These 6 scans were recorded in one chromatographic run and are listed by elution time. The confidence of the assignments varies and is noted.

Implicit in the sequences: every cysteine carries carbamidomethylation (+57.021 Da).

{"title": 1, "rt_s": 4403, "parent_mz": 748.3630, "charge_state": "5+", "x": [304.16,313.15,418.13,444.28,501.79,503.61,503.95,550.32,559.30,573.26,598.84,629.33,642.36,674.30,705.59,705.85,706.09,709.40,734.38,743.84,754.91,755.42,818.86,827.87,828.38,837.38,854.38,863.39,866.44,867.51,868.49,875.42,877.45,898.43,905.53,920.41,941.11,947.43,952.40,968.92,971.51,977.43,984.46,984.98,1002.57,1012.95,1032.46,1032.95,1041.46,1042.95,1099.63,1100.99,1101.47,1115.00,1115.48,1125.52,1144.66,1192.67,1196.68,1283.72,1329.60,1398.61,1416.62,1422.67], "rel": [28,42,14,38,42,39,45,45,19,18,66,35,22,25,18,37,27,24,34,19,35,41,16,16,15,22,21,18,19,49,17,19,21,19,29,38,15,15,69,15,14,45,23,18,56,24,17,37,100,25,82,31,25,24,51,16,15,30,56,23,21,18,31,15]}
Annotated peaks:
444.28,y(4)
709.40,y(6) +HQ
905.53,y(8) +PV
1002.57,y(9) +P
501.79,y(9)++
1099.63,y(10) +P
550.32,y(10)++
1196.68,y(11) +P
598.84,y(11)++
1283.72,y(12) +S
642.36,y(12)++
754.91,y(14)++ +PQ
503.61,y(14)+++
573.26,b(5)
674.30,b(6) +T
837.38,b(7) +Y
952.40,b(8) +D
1115.48,b(9) +Y
1329.60,b(11) +TL
1416.62,b(12) +S
827.87,b(14)++ +HT
863.39,b(15)++ +A
920.41,b(16)++ +N
977.43,b(17)++ +N
1012.95,b(18)++ +A
1041.46,b(19)++ +G
1115.00,b(20)++ +F
1398.61,b(12)-H2O
818.86,b(14)-H2O++
854.38,b(15)-H2O++
968.92,b(17)-NH3++
1032.46,b(19)-H2O++
1032.95,b(19)-NH3++
313.15,int. PQS
559.30,int. PPVHQ
503.95,y(14)+++ isotope
755.42,y(14)++ isotope
Proposed peptide: RSEEATYDYTLSHTANNAGFPQSPPPPVHQPVTK isolated at M+1
How sure: 70%
Lower-ranked matches: RSEEATYDYTLSHTANNAGFPQ(deam)SPPPPVHQPVTK (30%)

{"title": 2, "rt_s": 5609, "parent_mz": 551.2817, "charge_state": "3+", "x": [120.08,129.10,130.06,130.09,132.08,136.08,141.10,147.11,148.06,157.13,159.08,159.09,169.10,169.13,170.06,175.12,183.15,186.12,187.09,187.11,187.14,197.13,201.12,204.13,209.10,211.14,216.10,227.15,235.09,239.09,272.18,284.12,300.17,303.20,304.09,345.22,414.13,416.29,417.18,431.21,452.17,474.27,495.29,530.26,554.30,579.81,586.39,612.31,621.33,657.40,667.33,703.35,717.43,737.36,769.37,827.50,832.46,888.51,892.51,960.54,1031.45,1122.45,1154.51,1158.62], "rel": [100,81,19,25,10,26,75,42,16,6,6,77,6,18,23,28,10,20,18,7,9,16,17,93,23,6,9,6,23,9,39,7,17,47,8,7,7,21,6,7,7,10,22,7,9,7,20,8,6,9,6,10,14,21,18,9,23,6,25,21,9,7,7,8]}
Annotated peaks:
147.11,y(1) +K
204.13,y(2) +G
303.20,y(3) +V
416.29,y(4) +L
586.39,y(6) +GL
717.43,y(7) +M
832.46,y(8) +D
960.54,y(9) +K
554.30,y(10)++ +M(ox)
769.37,y(13)++ +WED
300.17,b(2) +IW
1122.45,b(9)
129.10,y(1)-H2O
130.09,y(1)-NH3
186.12,y(2)-H2O
187.11,y(2)-NH3
1158.62,y(11)-CH4SO
667.33,y(12)-H2O++
272.18,a(2)
304.09,int. DMG
417.18,int. DMGL
159.09,immonium W
Proposed peptide: IWEDM(ox)KDMGLLVGK isolated at M+1
How sure: 99%

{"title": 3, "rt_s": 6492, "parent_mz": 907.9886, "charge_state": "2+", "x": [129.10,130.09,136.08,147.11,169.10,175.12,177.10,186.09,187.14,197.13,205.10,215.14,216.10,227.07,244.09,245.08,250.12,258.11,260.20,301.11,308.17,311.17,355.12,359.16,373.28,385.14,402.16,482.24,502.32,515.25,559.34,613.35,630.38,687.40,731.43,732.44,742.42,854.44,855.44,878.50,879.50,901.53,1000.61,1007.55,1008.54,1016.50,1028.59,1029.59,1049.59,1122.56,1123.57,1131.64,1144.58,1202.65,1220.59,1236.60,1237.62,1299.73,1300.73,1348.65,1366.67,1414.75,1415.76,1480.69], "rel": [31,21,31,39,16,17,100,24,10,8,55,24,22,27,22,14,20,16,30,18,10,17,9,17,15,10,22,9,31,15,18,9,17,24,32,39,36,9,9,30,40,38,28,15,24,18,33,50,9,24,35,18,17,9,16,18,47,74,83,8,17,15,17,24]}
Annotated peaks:
147.11,y(1) +K
260.20,y(2) +L
559.34,y(5) +LGE
687.40,y(6) +Q
901.53,y(8) +TI
1000.61,y(9) +V
1131.64,y(10) +M
1299.73,y(12) +PA
1414.75,y(13) +D
215.14,b(2) +IT
515.25,b(5) +NAD
129.10,y(1)-H2O
130.09,y(1)-NH3
197.13,b(2)-H2O
311.17,b(3)-H2O
1237.62,b(12)-H2O
187.14,a(2)
301.11,int. NAD
402.16,int. TNAD
1300.73,y(12) isotope
1415.76,y(13) isotope
Proposed peptide: ITNADPAMVTIQLGELK isolated at M+1
How sure: 99%

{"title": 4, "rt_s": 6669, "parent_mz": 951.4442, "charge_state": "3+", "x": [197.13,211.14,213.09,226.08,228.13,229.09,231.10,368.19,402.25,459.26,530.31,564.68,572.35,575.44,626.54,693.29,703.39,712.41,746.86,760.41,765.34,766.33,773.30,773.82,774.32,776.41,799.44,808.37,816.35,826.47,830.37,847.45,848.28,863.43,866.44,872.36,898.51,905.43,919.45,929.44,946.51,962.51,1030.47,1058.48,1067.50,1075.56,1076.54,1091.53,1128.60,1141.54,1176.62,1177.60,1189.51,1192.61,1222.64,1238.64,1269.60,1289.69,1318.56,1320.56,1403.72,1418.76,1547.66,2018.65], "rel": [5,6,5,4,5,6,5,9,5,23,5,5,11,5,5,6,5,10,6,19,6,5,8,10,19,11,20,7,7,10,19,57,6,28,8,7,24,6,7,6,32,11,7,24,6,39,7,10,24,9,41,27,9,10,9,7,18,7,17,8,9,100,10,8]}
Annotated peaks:
402.25,y(3) +NLR
459.26,y(4) +G
572.35,y(5) +L
703.39,y(6) +M
760.41,y(7) +G
847.45,y(8) +S
946.51,y(9) +V
1075.56,y(10) +E
1176.62,y(11) +T
1289.69,y(12) +L
1403.72,y(13) +N
929.44,b(8)
1058.48,b(9) +E
197.13,b(2)-H2O
773.30,b(13)-NH3++
Proposed peptide: ITNDAREEEM(ox)ENNLTEVSGMLGNLR isolated at M+1
How sure: 80%
Lower-ranked matches: ITNDAREEEM(ox)EN(deam)NLTEVSGMLGNLR (10%)

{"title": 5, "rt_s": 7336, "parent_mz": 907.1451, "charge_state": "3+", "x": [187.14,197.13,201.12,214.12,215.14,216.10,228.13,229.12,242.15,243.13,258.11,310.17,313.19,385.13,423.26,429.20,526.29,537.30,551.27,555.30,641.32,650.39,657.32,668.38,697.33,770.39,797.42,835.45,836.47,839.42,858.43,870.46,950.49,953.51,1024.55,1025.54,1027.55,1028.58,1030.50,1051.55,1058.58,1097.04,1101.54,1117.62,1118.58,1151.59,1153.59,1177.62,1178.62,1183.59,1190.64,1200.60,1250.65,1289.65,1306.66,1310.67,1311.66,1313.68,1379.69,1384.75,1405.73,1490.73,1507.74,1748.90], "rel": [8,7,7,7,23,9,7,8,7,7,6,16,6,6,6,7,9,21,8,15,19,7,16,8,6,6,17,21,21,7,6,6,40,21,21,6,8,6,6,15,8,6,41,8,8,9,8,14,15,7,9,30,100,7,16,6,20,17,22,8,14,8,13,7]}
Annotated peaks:
555.30,y(5)
668.38,y(6) +L
797.42,y(7) +E
953.51,y(9) +GV
1024.55,y(10) +A
1153.59,y(11) +E
1250.65,y(12) +P
1379.69,y(13) +E
1507.74,y(14) +Q
1748.90,y(17) +GAL
214.12,b(2) +VN
429.20,b(4) +TN
1027.55,b(10)
1490.73,y(14)-NH3
839.42,b(8)-H2O
228.13,int. AGV
242.15,int. LGA
258.11,int. EAG
313.19,int. ALQ
Proposed peptide: VNTNVSEILGALQEPEAGVELGSHVR isolated at M+1
How sure: 98%

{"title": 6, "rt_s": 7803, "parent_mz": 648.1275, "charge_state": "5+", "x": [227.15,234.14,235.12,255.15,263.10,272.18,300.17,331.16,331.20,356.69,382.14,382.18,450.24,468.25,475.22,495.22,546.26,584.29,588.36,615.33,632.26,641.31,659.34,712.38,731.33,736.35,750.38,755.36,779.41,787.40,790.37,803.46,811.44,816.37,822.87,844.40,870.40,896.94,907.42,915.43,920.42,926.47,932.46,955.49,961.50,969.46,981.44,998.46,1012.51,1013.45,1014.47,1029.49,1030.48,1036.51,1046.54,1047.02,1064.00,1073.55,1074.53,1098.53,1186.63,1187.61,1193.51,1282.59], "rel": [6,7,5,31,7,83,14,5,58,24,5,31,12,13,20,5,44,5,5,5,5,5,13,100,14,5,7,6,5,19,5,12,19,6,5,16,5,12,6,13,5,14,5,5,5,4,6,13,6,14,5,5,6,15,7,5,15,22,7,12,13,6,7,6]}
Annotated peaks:
234.14,y(2) +SK
331.20,y(3) +P
468.25,y(4) +H
615.33,y(5) +F
712.38,y(6) +P
356.69,y(6)++
811.44,y(7) +V
926.47,y(8) +D
1073.55,y(9) +F
1186.63,y(10) +I
1047.02,y(18)++
300.17,b(2) +WI
1030.48,b(9)
450.24,y(4)-H2O
1013.45,b(9)-NH3
272.18,a(2)
235.12,int. HP
263.10,int. FD
331.16,int. DSK
382.18,int. PFH
495.22,int. DEHL
Proposed peptide: WIVDDSKDALANVQDEHLIFDVPFHPSK isolated at M+1
How sure: 90%

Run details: Taxon: Mytilus edulis. Recorded for this sample: material: digestive gland mitochondria; extract: phosphoprotein enrichment; treatment: hypoxia-reoxygenation (10 min anoxia, 15 min reoxygenation). Enzyme used for proteolysis: trypsin. MS used: Q Exactive.